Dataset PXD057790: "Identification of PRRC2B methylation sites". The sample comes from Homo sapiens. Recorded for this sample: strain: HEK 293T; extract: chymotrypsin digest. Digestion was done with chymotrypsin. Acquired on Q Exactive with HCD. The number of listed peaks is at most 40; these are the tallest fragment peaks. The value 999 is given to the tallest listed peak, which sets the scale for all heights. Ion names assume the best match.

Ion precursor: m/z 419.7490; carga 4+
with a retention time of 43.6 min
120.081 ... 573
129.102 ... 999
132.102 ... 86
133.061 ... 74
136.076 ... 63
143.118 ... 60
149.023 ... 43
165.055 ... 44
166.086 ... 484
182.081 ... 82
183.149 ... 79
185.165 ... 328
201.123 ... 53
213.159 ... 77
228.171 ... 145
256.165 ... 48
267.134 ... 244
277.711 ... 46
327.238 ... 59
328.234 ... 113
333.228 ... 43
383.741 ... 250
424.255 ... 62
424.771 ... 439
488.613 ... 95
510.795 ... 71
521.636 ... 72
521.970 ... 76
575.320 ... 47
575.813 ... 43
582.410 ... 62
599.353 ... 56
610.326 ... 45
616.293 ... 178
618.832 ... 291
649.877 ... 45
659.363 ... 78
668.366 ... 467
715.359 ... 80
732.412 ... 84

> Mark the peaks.
y1 +F	166.086
y2 +T	267.134
y7++	424.771
y9++ +GD	510.795
y10++ +E	575.320
y11++ +S	618.832
y12++ +V	668.366
y13++ +K	732.412
y13+++	488.613
y14+++ +V	521.636
b2 +LV	213.159
y12-H2O++	659.363
a2	185.165
VK internal	228.171
VKV internal	327.238
immonium F	120.081
y14+++ isotope	521.970

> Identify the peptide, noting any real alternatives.
- LVKVSEGDLRKAITF: firm

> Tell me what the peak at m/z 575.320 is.
m/z 575.320 is identified as y10++, representing the last 10 residues (EGDLRKAITF), charge 2+.

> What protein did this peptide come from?
Replication factor C subunit 4 (RFC4, P35249), residues 230 to 244.

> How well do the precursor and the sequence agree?
Since the calculated m/z is 419.7490, the error works out to 0.0 ppm.

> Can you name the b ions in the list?
b2.